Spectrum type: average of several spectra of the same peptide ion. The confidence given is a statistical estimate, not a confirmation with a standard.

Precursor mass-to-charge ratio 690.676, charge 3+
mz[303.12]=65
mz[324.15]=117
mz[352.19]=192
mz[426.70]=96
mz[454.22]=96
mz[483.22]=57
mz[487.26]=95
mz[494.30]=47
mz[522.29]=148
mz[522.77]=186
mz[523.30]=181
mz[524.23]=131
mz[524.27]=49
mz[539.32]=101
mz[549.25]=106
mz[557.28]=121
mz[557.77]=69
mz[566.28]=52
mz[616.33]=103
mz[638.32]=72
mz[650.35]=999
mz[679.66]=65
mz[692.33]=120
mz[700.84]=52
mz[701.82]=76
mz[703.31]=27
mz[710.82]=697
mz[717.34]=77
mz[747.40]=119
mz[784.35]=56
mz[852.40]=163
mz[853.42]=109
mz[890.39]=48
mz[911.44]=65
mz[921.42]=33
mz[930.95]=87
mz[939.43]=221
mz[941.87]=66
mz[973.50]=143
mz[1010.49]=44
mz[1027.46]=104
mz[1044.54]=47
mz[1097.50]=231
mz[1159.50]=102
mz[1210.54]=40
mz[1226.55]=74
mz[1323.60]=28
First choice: TLHGLQPPEASSNTLFN[Deamidated]DK
Match confidence: 98%
Other contenders: none
Elemental formula: C90H140N24O32 | Matched intensity: 74% | Backbone bonds with an ion: 11 of 18
Annotation: 303.12 int SNT; 324.15 int PPE; 352.19 b3; 426.70 y7(2+); 487.26 b9(2+); 494.30 a5; 522.29 b5; 522.77 b10(2+); 524.23 y4; 549.25 y10(2+); 557.28 b11-H2O(2+); 557.77 b11-NH3(2+); 566.28 b11(2+); 650.35 b6; 701.82 y13-H2O(2+); 710.82 y13(2+); 717.34 b14(2+); 747.40 b7; 852.40 y7; 853.42 y7+i; 921.42 y8-H2O; 939.43 y8; 973.50 b9; 1044.54 b10; 1097.50 y10; 1226.55 y11; 1323.60 y12

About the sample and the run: Biological source: Zea mays. For these spectra the fragmentation method was CID.